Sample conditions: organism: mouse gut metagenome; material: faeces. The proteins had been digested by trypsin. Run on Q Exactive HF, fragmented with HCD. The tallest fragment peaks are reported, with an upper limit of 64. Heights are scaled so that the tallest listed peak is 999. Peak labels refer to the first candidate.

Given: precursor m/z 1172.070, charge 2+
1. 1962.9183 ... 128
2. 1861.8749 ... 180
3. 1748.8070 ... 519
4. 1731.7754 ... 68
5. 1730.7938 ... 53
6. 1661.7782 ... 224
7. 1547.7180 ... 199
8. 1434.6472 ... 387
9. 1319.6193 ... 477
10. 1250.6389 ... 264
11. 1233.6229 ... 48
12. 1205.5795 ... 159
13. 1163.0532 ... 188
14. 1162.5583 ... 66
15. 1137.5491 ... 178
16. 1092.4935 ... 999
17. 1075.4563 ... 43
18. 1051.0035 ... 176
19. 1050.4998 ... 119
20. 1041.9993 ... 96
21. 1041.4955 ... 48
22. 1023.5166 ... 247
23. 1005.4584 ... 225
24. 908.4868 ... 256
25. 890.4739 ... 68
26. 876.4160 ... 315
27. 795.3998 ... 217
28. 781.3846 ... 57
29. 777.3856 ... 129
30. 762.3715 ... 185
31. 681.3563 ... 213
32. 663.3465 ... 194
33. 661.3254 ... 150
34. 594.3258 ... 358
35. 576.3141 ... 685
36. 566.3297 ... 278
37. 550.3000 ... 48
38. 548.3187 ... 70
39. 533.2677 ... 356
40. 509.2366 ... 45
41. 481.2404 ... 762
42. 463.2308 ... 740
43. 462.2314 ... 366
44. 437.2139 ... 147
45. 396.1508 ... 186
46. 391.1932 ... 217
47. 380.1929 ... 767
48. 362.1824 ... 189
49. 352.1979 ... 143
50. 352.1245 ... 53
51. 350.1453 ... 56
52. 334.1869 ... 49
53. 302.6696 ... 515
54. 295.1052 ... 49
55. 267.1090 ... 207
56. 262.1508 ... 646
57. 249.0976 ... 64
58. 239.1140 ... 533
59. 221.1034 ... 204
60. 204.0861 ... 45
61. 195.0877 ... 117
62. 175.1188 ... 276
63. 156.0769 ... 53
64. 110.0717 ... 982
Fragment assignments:
ion	m/z
immonium H	110.0717
b3+	380.1929
b4+	481.2404
b4-H2O+	463.2308
b5-H2O+	576.3141
y2+	262.1508
int. HT	239.1140
y4+	462.2314
b5+	594.3258
a5+	566.3297
y1+	175.1188
b8+	908.4868
b9+	1023.5166
y3+	391.1932
b7+	795.3998
b6+	681.3563
int. EH	267.1090
int. HT-H2O	221.1034
b6-H2O+	663.3465
b3-H2O+	362.1824
b10+	1137.5491
y19++	1051.0035
a3+	352.1979
b7-H2O+	777.3856
y19-H2O++	1041.9993
b8-H2O+	890.4739
int. EH-H2O	249.0976
b14-NH3++	781.3846
b19++	1041.4955
Leading candidate: LEHTISNLDNVVENTTTAESR (90%)
Molecular formula: C96H159N29O39; Calculated monoisotopic mass: 2342.1350 Da; Matched intensity: 58%; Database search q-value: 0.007; Measured neutral mass: 2342.125 Da